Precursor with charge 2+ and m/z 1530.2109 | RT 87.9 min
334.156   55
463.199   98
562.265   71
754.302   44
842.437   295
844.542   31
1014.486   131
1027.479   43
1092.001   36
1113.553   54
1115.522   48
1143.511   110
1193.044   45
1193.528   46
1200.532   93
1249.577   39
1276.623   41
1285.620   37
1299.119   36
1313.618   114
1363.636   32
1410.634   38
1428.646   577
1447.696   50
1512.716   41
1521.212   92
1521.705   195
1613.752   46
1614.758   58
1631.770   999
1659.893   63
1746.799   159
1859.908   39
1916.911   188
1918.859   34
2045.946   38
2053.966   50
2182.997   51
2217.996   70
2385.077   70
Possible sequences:
1. FWEVISDEHGIDPSGNYVGDSD[Dehydrated]LQLER (prob. 0.45)
2. FWEVISDEHGIDPSGNYVGDS[Dehydrated]DLQLER (prob. 0.20)
3. FWEVISDEHGIDPSGNYVGDSDLQLE[Dehydrated]R (prob. 0.20)
The doubt is over which residue is modified.
Source protein: Tubulin beta-3 chain (TUBB3, Q13509) | Position in protein: 20-46 | Neutral mass: 3058.407 Da
Peaks accounted for under the best match: b2 (334.156), b3 (463.199), b4 (562.265), y7 (842.437), y9 (1014.486), y19^2 (1027.479), y20^2 (1092.001), y10 (1113.553), a9 (1115.522), b9 (1143.511), y22^2 (1193.044), b10 (1200.532), y23^2 (1249.577), y11 (1276.623), a11 (1285.620), y24^2 (1299.119), b11 (1313.618), y25^2 (1363.636), b12-18 (1410.634), b12 (1428.646), y13 (1447.696), prec-18^2 (1521.212), prec-17^2 (1521.705), y15-18 (1613.752), y15-17 (1614.758), y15 (1631.770), y16 (1746.799), y17 (1859.908), y18 (1916.911), b18 (2045.946), y19 (2053.966), y20 (2182.997), b20 (2217.996), y22 (2385.077)

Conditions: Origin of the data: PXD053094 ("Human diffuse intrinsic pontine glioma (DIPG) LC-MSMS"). The sample was sourced from Homo sapiens. Conditions of this sample: material: anti-Flag immunoprecipitate from whole-cell lysate; extract: Flag affinity pull-down, SDS-PAGE gel bands. Protein cleavage by trypsin. Spectra were acquired by HCD fragmentation; the instrument was Q Exactive HF.